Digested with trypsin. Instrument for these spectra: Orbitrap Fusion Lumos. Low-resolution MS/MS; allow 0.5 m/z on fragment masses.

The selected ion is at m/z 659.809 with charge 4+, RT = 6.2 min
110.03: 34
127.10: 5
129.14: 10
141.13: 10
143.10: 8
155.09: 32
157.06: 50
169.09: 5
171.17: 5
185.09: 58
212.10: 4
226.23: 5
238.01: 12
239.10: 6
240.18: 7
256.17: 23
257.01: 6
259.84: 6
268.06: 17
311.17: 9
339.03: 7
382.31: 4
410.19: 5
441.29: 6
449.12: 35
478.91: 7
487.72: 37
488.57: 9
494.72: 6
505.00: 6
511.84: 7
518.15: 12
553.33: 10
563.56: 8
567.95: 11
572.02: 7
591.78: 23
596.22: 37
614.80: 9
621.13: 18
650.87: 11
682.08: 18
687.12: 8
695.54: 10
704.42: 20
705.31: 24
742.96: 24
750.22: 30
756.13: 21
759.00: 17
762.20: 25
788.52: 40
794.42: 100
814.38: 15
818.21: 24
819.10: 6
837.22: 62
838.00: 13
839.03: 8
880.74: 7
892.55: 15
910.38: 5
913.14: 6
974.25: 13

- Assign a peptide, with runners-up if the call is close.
  - SPAPGLASGDRPPSVSSVHSEGDC[Carbamidomethyl]NR	high

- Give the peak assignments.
  110.03: H immonium, 157.06: a2 or y1-H2O, 185.09: b2, 238.01: b3-H2O, 256.17: b3, 311.17: y5 2+, 410.19: b5, 449.12: y3, 487.72: y8 2+, 621.13: y5, 695.54: b15 2+, 705.31: y20 3+, 742.96: y21 3+, 750.22: y6, 762.20: y22 3+, 794.42: y23 3+, 814.38: y15 2+, 818.21: y24 3+, 837.22: y7, 892.55: y16 2+, 974.25: y8

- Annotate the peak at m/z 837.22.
  m/z 837.22, ion y7, the last 7 residues (SEGDCNR), charge 1+.

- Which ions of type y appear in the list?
  y3, y5, y6, y7, y8, y15, y16, y20, y21, y22, y23 and y24.

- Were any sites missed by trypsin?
  No missed sites.